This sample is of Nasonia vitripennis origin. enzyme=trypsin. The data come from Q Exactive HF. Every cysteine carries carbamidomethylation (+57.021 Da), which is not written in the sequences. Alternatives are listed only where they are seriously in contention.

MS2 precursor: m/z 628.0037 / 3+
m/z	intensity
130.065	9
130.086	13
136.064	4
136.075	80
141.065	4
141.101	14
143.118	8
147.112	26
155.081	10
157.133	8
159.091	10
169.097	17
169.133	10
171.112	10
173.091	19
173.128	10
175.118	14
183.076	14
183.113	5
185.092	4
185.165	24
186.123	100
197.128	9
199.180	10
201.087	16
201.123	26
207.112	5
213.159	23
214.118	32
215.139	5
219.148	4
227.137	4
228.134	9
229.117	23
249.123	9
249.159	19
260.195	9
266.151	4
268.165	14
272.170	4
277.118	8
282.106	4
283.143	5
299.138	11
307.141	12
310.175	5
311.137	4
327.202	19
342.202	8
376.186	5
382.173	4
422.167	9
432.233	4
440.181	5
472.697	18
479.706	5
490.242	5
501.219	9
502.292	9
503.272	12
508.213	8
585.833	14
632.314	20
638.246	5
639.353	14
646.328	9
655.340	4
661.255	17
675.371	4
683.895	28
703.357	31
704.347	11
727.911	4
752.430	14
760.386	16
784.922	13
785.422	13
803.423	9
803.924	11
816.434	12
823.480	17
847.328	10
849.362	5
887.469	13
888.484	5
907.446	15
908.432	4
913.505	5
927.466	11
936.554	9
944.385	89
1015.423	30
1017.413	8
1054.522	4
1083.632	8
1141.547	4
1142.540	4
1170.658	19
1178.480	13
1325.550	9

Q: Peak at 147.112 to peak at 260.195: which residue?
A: The two peaks differ by 113.083; this matches leucine or isoleucine (L/I), residue mass 113.084.

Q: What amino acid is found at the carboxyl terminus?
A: Lysine, written K.

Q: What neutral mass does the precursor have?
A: 1880.989 Da, found by subtracting 1.00728 from the m/z and multiplying the difference by 3.

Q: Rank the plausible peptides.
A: EAIDSPVSFLALHNQIK
Chance of being right: 0.90
Alternatives: none

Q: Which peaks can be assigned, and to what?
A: y1-NH3 (130.086); y1 (147.112); a2 (173.091); b2-H2O (183.076); b2 (201.087); y2 (260.195); y4 (502.292); y10(2+) (585.833); y5 (639.353); y12-NH3(2+) (675.371); y12(2+) (683.895); y6 (752.430); y14(2+) (784.922); y14(2+) M+1 (785.422); y7 (823.480); y8 (936.554); y9 (1083.632); y10 (1170.658)
Probable second peptide in the scan: NVLVEFYAPWCGHCK [z=3] - b2 (214.118); y2 (307.141); b3 (327.202); y4 (501.219); y5 (661.255); y6 (847.328); y7 (944.385); y8 (1015.423); y9 (1178.480); y10 (1325.550)